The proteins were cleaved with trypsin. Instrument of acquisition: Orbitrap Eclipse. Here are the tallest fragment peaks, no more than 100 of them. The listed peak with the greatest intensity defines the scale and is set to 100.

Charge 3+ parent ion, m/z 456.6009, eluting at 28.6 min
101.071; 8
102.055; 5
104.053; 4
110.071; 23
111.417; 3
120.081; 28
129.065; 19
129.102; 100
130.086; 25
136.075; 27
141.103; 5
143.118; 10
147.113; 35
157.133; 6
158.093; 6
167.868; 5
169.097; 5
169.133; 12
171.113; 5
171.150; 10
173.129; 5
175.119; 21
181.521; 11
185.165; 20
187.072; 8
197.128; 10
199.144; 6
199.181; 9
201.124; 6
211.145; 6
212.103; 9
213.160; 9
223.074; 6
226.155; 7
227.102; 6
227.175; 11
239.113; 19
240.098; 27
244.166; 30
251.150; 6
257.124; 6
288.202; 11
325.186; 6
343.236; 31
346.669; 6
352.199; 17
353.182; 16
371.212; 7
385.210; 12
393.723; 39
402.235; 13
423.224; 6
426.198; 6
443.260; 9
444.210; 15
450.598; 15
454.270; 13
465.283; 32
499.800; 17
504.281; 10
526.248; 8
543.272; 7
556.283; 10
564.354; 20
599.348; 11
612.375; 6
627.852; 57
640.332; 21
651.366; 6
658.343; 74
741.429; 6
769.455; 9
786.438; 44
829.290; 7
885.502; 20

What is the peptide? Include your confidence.
1) QQLLVKGEEPVK [0.98]

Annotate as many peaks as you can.
y1 (147.113), y3 (343.236), y6 (658.343), y7 (786.438), y7^2+ (393.723), y8 (885.502), y8^2+ (443.260), y9^2+ (499.800), b2 (257.124), y1-H2O (129.102), y1-NH3 (130.086), y4-H2O (454.270), y6-H2O (640.332), y7-NH3^2+ (385.210), b2-H2O (239.113), b2-NH3 (240.098), b3-H2O (352.199), b3-NH3 (353.182), b4-H2O (465.283), b5-H2O (564.354), b9-H2O^2+ (504.281), a1 (101.071), prec-H2O^3+ (450.598), internal-PV-CO (169.133), internal-LV-CO (185.165), internal-GE (187.072), internal-PV (197.128), internal-LL-CO (199.181), internal-LV (213.160), internal-EP (227.102), internal-LL (227.175), internal-KGEE (444.210), imm E (102.055)

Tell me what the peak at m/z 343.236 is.
Ion: y3. m/z: 343.236. Corresponds to the last 3 residues (PVK), charge 1+.